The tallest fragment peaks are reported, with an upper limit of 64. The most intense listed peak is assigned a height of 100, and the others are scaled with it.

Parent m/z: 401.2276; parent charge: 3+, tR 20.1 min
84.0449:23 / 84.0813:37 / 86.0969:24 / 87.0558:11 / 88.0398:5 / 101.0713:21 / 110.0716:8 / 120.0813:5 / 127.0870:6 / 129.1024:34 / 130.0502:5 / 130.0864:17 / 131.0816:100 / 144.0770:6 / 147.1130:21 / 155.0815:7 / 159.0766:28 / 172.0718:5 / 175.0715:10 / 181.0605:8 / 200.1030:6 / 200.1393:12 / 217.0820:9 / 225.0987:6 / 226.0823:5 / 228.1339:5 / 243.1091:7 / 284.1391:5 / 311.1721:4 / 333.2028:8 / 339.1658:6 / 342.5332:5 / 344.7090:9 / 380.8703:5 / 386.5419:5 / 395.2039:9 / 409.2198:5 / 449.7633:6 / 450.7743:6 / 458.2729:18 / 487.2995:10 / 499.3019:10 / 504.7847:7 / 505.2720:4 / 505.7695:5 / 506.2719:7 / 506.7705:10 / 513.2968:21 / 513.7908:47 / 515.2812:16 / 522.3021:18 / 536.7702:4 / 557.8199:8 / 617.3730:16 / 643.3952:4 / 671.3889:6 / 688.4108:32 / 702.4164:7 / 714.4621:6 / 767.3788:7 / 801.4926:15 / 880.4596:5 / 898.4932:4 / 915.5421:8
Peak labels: 131.0816 = a2; 513.7908 = y9-NH3++; 84.0813 = K-NH3 immonium; 129.1024 = y1-H2O; 688.4108 = y6; 159.0766 = b2; 86.0969 = L/I immonium; 84.0449 = Q-NH3 immonium; 147.1130 = y1; 513.2968 = y9-H2O++; 101.0713 = Q immonium; 458.2729 = y8++; 522.3021 = y9++; 130.0864 = y1-NH3; 617.3730 = y5; 801.4926 = y7; 200.1393 = internal-NL-CO; 87.0558 = N immonium; 344.7090 = y6++; 557.8199 = y10++; 915.5421 = y8; 243.1091 = internal-QN; 200.1030 = internal-AQ; 449.7633 = y8-NH3++; 671.3889 = y6-NH3; 228.1339 = internal-NL
Interpretation: SAQNLASRNLK, probability 99%
Modifications: none
Chemical formula: C49H88N18O17
Cleavages seen: 7 of 10
Protein match: RecQ-like DNA helicase BLM (BLM, P54132)
Organism: Homo sapiens
Residues the ladder does not order: S7-L10

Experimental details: Organism: Homo sapiens. Conditions of this sample: strain: U2OS; treatment: untreated; time: 0 h; extract: His10-SUMO-2 conjugate purification (denaturing). Cleaved with trypsin. Precursor fragmentation: HCD.